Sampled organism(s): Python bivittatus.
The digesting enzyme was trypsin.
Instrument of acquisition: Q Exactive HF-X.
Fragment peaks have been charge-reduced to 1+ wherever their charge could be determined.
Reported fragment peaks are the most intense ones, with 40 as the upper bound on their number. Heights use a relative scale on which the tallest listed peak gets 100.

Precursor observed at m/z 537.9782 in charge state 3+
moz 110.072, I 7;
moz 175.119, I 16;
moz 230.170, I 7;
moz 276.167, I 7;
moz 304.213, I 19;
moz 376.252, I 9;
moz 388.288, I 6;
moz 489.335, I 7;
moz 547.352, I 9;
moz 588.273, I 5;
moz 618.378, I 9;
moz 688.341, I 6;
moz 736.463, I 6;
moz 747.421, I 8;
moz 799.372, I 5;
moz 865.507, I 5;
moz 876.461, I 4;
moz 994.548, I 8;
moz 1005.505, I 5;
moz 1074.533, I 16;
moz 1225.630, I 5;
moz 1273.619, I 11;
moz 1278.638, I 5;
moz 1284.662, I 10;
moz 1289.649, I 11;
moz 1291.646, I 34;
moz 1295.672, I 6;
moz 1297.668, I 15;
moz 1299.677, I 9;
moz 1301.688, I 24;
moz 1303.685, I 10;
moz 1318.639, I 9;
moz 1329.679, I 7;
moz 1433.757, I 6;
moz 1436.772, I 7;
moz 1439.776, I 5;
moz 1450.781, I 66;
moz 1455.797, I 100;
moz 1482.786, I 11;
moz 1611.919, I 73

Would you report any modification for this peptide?
Yes. Modification entry: a TMTpro tag on the N-terminus and a TMTpro tag on K7.

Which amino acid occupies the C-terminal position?
Arginine, written R.

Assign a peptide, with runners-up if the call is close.
(tmtpro)-ALEEEEK(tmtpro)R
Estimated probability: 0.99

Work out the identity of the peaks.
175.119: y1+, 304.213: y2++, 376.252: b1+, 489.335: b2+, 618.378: b3+, 736.463: y3+, 747.421: b4+, 865.507: y4+, 876.461: b5+, 994.548: y5+, 1005.505: b6+, 1611.919: parent+

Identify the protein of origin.
Serrate RNA effector molecule homolog isoform X1 (SRRT, A0A9F2WLH9), residues 324 to 331.